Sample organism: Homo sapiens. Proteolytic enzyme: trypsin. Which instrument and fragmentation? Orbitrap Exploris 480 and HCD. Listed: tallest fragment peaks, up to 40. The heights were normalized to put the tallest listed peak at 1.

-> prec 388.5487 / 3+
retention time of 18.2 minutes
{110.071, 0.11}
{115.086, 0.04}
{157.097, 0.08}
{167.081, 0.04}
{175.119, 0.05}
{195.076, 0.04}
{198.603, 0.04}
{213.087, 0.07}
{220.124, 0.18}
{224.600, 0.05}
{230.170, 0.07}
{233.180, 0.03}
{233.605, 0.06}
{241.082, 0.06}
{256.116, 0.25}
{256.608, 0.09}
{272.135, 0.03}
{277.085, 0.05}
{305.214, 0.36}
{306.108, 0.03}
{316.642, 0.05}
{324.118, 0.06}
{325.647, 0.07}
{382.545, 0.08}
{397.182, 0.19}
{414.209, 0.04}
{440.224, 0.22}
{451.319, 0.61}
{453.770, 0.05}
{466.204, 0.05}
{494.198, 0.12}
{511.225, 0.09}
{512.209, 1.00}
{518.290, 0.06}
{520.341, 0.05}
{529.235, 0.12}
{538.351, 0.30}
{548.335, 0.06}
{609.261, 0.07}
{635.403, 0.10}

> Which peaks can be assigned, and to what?
y1+ +K(tmtpro) at 451.319; y2+ +S at 538.351; y3+ +P at 635.403; b3+ +NWL at 414.209; b4+ +D at 529.235; y2-H2O+ at 520.341; b3-NH3+ at 397.182; b4-H2O+ at 511.225; b4-NH3+ at 512.209; b5-NH3+ at 609.261; parent-H2O+++ at 382.545; internal DP at 213.087; whole tag at 305.214

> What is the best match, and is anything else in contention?
NWLDPSK(tmtpro) [90%]